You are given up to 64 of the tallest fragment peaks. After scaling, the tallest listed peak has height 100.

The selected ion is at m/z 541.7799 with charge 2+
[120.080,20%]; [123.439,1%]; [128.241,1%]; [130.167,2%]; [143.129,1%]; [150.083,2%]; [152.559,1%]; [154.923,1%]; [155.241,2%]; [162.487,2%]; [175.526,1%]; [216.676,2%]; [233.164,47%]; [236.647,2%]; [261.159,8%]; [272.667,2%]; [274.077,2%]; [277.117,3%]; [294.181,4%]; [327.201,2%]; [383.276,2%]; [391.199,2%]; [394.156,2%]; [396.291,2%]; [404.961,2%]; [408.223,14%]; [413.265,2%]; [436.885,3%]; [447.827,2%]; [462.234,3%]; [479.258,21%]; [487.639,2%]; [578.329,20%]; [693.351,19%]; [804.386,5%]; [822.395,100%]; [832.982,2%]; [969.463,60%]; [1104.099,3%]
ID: IFEDVANFK (0.99)
Formula: C51H75N11O15
Theoretical neutral mass: 1081.5444 Da
Mass error: +0.8 ppm
Share of listed intensity explained: 87%
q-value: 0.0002
Peaks accounted for: [(822.395, "y(7)"), (969.463, "y(8)"), (233.164, "a(2)"), (479.258, "y(4)"), (120.080, "imm(F)"), (578.329, "y(5)"), (693.351, "y(6)"), (408.223, "y(3)"), (261.159, "b(2)"), (804.386, "y(7)-H2O"), (294.181, "y(2)"), (277.117, "internal-FE"), (462.234, "y(4)-NH3"), (391.199, "y(3)-NH3")]

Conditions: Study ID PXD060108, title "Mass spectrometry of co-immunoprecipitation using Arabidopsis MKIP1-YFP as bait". organism=Arabidopsis thaliana. Experimental condition: strain: Col-0; extract: anti-YFP co-immunoprecipitate. Digestion protease: trypsin. MS used: Q Exactive. Where isotope peaks gave a fragment's charge, it was converted to its singly charged m/z.